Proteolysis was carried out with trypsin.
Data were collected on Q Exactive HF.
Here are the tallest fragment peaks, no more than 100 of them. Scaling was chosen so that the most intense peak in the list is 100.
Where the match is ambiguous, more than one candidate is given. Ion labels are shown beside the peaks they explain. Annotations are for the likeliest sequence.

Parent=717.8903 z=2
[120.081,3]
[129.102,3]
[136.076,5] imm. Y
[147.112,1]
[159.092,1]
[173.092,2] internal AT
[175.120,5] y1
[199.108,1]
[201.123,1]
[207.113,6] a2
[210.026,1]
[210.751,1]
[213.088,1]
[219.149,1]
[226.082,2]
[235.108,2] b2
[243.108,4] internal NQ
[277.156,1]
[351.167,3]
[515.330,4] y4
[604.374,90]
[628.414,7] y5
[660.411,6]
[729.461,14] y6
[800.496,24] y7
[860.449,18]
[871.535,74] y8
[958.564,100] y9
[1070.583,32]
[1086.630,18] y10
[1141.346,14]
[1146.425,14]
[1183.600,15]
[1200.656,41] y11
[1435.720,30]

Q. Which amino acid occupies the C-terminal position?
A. R, arginine.

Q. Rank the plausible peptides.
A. AYNQSAATLNLLR 99%

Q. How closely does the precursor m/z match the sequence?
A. With a calculated m/z of 717.8886, the error comes to +2.3 ppm.

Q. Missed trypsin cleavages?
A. None were missed.